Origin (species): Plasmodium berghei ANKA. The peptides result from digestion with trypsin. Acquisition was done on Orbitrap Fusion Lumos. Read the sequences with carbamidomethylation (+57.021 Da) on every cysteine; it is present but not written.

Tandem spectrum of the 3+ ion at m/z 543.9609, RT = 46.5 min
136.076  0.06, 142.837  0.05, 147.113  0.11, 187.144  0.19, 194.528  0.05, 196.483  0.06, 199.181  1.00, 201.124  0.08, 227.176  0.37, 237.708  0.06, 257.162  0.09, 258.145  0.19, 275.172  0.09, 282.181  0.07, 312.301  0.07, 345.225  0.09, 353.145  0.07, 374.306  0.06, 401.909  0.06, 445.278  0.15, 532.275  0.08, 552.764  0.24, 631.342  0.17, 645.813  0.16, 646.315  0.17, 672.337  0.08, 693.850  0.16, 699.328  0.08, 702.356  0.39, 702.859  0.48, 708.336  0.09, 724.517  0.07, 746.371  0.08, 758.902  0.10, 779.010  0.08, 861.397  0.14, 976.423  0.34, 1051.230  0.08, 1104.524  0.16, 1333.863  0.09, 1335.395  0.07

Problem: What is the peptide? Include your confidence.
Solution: {"LILSVKDN[+0.9840]DADAVQK": "almost certain, 99%"}

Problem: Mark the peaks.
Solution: {"y(1)": 147.113, "y(2)": 275.172, "y(4)": 445.278, "y(6)": 631.342, "y(7)": 746.371, "y(8)": 861.397, "y(9)": 976.423, "y(10)": 1104.524, "y(10)^2": 552.764, "y(12)^2": 645.813, "y(13)^2": 702.356, "y(14)^2": 758.902, "b(2)": 227.176, "y(2)-H2O": 257.162, "y(2)-NH3": 258.145, "a(2)": 199.181, "internal-LS": 201.124, "y(12)^2 13C": 646.315, "y(13)^2 13C": 702.859}

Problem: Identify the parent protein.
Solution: Glideosome-associated connector (PBANKA_1137800, A0A509APX7), residues 1213 to 1227.

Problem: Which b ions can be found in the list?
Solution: b2.

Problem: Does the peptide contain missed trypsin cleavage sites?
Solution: 1: after K6.